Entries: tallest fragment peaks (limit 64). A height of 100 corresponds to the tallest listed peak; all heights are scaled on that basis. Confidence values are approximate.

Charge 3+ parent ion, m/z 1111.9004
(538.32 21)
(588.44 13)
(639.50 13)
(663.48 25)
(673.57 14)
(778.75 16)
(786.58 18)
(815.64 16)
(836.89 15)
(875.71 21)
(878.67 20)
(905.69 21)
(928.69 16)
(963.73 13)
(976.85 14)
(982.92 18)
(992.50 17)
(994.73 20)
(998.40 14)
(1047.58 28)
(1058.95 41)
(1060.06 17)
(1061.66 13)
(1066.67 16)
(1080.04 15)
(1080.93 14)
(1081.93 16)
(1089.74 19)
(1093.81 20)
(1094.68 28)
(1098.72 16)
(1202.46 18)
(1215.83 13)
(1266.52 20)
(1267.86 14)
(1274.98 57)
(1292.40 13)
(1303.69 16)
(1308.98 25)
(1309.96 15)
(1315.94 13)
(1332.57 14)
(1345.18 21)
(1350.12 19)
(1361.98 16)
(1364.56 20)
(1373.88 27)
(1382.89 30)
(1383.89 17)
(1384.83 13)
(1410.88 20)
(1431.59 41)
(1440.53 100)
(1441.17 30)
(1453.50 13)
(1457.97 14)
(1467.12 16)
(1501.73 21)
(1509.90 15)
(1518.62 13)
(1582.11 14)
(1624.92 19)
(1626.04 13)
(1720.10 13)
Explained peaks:
mz,ion
588.44,y6
976.85,y10
1047.58,y11
1308.98,y13
1274.98,y26++
1440.53,y29++
639.50,b6
786.58,b7
1624.92,b15
1373.88,b27++
1501.73,b30++
1431.59,y29-H2O++
905.69,y9 or b18++
1309.96,y13 M+1
1626.04,b15 M+1
Candidate: EVLIPSFPVEPVDTTGAGDTFNAAFAVALAEGK, good
Modifications: none
Chemical formula: C152H233N35O49
Calculated mass: 3332.6816 Da
Error: -0.7 ppm
Bonds covered: 9 of 32
Protein: Ribokinase (rbsK, P36945)
Location: 224-256
Neutral mass: 3332.679 Da
Residues whose order the peaks leave open: E1-I4, P5-S6, P8-T15, G16-T20, F21-N22, A24-V27, A28-A30, E31-K33

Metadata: Sample: Bacillus subtilis subsp. subtilis str. 168. The sample: strain: 168 trp+; material: cells; extract: trypsin digest; method: LTQ Orbitrap Elite, CID. Digestion was done with trypsin. These are CID spectra. Fragments were measured at unit resolution, so match them within 0.5 m/z.